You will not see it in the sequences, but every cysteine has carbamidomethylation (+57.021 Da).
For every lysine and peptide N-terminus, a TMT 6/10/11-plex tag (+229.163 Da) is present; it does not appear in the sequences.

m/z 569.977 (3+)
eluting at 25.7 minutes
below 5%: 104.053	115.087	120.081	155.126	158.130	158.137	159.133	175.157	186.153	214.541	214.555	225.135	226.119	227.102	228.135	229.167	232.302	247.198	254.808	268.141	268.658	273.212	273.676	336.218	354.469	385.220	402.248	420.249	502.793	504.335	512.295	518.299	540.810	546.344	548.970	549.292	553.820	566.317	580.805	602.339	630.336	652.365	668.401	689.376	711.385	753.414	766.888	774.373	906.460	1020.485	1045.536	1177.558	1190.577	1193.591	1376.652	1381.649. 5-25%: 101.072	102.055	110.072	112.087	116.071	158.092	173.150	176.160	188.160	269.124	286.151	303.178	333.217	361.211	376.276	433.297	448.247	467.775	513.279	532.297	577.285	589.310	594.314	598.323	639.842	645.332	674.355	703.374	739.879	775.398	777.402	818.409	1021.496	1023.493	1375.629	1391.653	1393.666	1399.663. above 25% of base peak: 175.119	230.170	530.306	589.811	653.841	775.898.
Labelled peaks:
  175.119 y1
  303.178 y2
  402.248 y3
  530.306 y4
  645.332 y5
  774.373 y6
  566.317 y7 2+
  674.355 y9 2+
  361.211 b1
  448.247 b2
  577.285 b3
  467.775 b4 2+
  532.297 b5 2+
  589.811 b6 2+
  653.841 b7 2+
  703.374 b8 2+
  158.092 y1-NH3
  286.151 y2-NH3
  385.220 y3-NH3
  512.295 y4-H2O
  513.279 y4-NH3
  580.805 b6-H2O 2+
  333.217 a1
  420.249 a2
  549.292 a3
  228.135 internal QV
  602.339 internal KED
  101.072 immonium Q
  102.055 immonium E
  104.053 immonium M
  112.087 immonium R-NH3
  230.170 cleaved tag
Proposed peptide: MSEKEDQVQR, 0.99
Chemical formula: C65[13C]8H124N18[15N]2O24S | Calculated monoisotopic mass: 1706.9027 Da | Matched intensity: 56% | Bond coverage: 9 of 9 | From protein: Beta-taxilin (Txlnb, Q8VBT1) | Position in protein: 466-475 | Measured neutral mass: 1706.909 Da | Residues the ladder does not order: none

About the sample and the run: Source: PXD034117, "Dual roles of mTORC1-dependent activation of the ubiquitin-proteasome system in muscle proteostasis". Organism: Mus musculus. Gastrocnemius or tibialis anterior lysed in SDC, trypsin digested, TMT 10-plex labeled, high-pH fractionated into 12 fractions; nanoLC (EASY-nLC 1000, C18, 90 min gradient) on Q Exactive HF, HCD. Conditions of this sample: material: skeletal muscle. The sample was digested using trypsin. Acquisition instrument: Q Exactive HF.